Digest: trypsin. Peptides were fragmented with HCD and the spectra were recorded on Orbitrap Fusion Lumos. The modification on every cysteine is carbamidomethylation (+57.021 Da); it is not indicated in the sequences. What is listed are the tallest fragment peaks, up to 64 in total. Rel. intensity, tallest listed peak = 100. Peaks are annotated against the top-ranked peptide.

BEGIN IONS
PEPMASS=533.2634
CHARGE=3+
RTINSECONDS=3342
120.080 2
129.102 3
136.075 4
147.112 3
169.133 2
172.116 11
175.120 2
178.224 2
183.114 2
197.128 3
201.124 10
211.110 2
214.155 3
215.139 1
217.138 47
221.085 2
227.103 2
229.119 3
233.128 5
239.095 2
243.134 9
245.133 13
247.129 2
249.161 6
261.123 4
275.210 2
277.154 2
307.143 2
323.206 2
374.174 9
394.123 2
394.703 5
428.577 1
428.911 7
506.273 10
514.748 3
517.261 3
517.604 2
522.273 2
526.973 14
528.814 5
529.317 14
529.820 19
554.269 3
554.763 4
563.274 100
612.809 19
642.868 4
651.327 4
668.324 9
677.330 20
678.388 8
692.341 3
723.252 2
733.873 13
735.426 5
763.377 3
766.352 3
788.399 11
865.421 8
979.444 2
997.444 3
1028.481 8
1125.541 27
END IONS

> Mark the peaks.
563.274 y9++, 217.138 a2, 1125.541 y9, 677.330 y11++, 612.809 y10++, 733.873 y12++, 245.133 b2, 201.124 internal EV-CO, 243.134 internal LE, 668.324 y11-H2O++, 374.174 b3, 1028.481 y8, 865.421 y7, 233.128 internal PY-CO, 261.123 internal PY, 554.763 y9-NH3++, 136.075 imm(Y), 651.327 y5, 554.269 y9-H2O++, 129.102 y1-H2O, 147.112 y1, 229.119 internal EV, 514.748 y8++, 766.352 y6, 197.128 internal VP, 307.143 y2, 169.133 internal VP-CO, 211.110 internal EV-H2O, 215.139 internal LE-CO

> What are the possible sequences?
{"MLEVPYVDRSTCK": "firm"}

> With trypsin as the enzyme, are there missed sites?
It contains 1, located after R9.

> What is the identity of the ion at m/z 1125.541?
For m/z 1125.541, the assignment is y9: the last 9 residues (PYVDRSTCK), charge 1+.

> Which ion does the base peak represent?
The ion y9++ accounts for m/z 563.274: the last 9 residues (PYVDRSTCK), charge 2+.